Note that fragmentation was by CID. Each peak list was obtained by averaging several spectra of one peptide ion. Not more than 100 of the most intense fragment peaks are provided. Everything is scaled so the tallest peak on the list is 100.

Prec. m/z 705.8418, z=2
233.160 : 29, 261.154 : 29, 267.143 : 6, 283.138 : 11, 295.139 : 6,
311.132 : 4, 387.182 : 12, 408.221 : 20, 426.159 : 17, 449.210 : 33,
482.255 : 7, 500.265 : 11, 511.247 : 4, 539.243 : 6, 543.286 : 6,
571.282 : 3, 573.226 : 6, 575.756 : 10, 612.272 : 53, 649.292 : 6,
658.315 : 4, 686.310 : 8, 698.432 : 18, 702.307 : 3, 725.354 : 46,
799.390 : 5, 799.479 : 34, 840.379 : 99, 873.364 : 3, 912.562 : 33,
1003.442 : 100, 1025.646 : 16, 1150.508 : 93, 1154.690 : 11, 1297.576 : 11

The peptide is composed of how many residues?
Residues: 12.

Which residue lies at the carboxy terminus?
It is lysine (K).

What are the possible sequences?
LFFYDLYGGGMK (99%)

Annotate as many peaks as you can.
233.160 → a2
261.154 → b2
267.143 → internal FF-28
283.138 → internal FY-28
295.139 → internal FF
311.132 → internal FY
408.221 → b3
426.159 → internal FYD
449.210 → y5
539.243 → internal FYDL
543.286 → a4
571.282 → b4
573.226 → internal FFYD
575.756 → y10^2
612.272 → y6
649.292 → y11^2
658.315 → a5
686.310 → b5
725.354 → y7
799.390 → b6
840.379 → y8
1003.442 → y9
1150.508 → y10
1297.576 → y11